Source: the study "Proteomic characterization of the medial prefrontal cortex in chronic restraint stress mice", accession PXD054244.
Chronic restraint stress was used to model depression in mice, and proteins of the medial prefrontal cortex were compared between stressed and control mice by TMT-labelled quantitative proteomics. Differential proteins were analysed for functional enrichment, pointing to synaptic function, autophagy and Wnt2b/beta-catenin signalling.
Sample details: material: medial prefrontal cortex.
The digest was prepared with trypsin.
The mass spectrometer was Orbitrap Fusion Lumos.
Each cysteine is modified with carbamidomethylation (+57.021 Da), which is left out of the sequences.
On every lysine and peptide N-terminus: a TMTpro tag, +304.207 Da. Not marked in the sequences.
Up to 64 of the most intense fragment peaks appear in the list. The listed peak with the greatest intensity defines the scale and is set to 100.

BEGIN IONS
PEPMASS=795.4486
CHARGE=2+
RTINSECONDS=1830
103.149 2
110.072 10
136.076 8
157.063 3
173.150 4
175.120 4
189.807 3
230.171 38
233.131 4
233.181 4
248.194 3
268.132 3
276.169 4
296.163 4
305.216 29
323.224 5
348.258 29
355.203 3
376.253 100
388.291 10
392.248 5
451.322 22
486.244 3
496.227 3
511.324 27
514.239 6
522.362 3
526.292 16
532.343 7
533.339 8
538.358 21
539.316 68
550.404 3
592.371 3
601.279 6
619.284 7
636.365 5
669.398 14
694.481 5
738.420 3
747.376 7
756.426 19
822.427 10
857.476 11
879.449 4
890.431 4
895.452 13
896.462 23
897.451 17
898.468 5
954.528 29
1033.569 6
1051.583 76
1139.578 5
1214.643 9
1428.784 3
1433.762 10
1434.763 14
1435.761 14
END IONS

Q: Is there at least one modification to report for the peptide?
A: No, none to report.

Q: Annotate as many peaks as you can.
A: 136.076 Y immonium, 296.163 int. PPT, 305.216 tag ion, 348.258 a1, 376.253 b1, 451.322 y1, 511.324 a2, 526.292 y7++, 538.358 y2, 539.316 b2, 636.365 b3, 669.398 y3, 738.420 y4-H2O, 756.426 y4, 857.476 y5, 954.528 y6, 1033.569 y7-H2O, 1051.583 y7, 1139.578 b8, 1214.643 y8

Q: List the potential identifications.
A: AYPPTSMSK
Match confidence: 0.99